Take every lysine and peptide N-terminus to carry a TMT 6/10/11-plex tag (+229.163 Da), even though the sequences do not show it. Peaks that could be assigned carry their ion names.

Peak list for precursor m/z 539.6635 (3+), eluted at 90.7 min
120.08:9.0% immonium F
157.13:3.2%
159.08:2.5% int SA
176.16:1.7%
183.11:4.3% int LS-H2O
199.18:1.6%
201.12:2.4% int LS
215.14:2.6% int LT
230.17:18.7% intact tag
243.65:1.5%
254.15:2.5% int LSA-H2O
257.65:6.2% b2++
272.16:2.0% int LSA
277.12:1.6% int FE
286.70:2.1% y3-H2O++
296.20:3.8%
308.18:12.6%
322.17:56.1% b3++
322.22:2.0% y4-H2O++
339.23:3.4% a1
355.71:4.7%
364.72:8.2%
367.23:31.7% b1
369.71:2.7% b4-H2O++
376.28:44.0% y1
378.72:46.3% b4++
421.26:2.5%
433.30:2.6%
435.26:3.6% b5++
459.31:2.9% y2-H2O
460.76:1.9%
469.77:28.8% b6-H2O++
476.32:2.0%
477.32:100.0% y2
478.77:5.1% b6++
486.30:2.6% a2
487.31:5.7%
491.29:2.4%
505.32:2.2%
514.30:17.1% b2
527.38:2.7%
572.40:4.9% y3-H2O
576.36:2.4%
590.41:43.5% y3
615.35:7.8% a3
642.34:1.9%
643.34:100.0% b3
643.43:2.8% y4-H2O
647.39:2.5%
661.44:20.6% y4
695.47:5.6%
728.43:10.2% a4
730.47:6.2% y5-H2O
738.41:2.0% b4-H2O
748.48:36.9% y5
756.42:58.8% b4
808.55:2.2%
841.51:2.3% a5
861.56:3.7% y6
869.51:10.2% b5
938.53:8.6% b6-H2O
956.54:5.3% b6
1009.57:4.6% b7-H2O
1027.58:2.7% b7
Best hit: HFELLSALTK - 99%
PTMs: only the fixed ones; Elemental formula: C70[13C]8H127N15[15N]2O19; Calculated monoisotopic mass: 1615.9703 Da; Precursor error: -1.0 ppm; Intensity explained: 91%; Residues the ladder does not order: none

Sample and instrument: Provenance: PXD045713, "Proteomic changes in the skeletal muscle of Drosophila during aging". The sample originates from Drosophila melanogaster. Sample conditions: run type: fraction series; strain: w1118; material: thorax (skeletal muscle), male; mixed conditions: age 1 week and 8 weeks; fraction: 14. enzyme=trypsin. Instrument: Orbitrap Fusion; fragmentation: HCD.